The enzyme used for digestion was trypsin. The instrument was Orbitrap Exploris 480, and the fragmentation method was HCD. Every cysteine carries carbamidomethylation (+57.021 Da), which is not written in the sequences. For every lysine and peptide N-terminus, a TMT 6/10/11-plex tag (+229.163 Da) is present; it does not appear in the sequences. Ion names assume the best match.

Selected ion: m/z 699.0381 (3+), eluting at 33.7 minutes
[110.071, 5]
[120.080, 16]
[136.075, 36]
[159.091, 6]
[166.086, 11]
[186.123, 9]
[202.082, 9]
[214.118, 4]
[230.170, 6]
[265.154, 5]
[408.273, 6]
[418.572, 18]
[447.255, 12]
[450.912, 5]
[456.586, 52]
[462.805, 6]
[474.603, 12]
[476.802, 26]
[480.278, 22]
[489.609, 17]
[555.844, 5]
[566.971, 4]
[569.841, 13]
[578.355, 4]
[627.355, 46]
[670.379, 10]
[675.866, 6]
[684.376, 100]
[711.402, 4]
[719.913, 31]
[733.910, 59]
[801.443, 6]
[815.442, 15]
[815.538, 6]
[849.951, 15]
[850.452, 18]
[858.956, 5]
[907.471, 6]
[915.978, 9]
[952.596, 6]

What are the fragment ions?
110.071 (immonium H); 120.080 (immonium F); 136.075 (immonium Y); 159.091 (immonium W); 166.086 (y1); 186.123 (int NV-28); 202.082 (int SN); 214.118 (int NV); 230.170 (cleaved tag); 265.154 (y2); 408.273 (b3^2); 476.802 (b4^2); 569.841 (b5^2); 627.355 (b6^2); 675.866 (b7-17^2); 684.376 (b7^2); 733.910 (b8^2); 815.442 (b9^2); 815.538 (b3); 849.951 (b10-18^2); 850.452 (b10-17^2); 858.956 (b10^2); 907.471 (b11-17^2); 915.978 (b11^2); 952.596 (b4)

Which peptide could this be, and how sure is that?
1) KVEHWDNVYSNVF | 99%

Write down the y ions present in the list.
y1 and y2.

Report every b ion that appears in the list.
b3, b4, b5, b6, b7, b8, b9, b10 and b11.

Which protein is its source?
TonB-dependent siderophore receptor (EU348_19685, A0A411DSC4, Chryseobacterium indologenes), residues 93 to 105 (shared; other genes: 1).